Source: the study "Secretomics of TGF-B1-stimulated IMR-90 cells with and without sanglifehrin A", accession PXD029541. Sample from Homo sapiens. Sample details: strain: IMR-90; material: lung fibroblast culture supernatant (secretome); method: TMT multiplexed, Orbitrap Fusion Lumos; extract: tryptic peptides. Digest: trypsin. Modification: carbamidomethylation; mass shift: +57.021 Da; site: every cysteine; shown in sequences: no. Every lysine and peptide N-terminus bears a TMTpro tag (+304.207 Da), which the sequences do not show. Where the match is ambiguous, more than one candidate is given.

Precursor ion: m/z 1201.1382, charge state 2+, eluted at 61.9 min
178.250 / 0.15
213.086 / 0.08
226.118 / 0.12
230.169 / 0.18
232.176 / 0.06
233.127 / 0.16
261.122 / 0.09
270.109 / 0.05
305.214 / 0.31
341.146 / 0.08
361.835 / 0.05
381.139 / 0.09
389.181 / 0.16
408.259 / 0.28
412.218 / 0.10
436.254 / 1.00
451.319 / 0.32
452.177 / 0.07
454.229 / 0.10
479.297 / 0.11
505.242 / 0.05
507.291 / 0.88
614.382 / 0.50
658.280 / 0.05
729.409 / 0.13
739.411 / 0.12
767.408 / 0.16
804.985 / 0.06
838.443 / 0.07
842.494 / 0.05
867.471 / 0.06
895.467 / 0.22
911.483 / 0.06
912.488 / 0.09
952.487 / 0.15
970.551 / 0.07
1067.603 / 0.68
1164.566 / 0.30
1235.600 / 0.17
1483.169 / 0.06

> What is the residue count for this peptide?
A total of 17 residues.

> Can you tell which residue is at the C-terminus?
Lysine (K).

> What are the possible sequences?
MAPYQGPDAVPGALDYK (99%)

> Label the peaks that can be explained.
{"int. PD": 213.09, "int. PGA": 226.12, "int. PY-CO": 233.13, "int. PY": 261.12, "int. GPD": 270.11, "cleaved tag": 305.21, "int. GPDA": 341.15, "int. PYQ": 389.18, "a1": 408.26, "b1": 436.25, "y1": 451.32, "int. PGALD": 454.23, "a2": 479.30, "b2": 507.29, "y2": 614.38, "int. PYQGPD": 658.28, "y3": 729.41, "a4": 739.41, "b4": 767.41, "y4": 842.49, "a5": 867.47, "b5": 895.47, "b6": 952.49, "y6": 970.55, "y7": 1067.60, "b8": 1164.57, "b9": 1235.60}

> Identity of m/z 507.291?
The ion b2 gives the peak at m/z 507.291; it corresponds to the first 2 residues (MA), charge 1+.

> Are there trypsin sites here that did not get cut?
No site was missed.

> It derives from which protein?
Alpha-actinin-4 (ACTN4, O43707), residues 883 to 899.

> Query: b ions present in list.
b1, b2, b4, b5, b6, b8 and b9.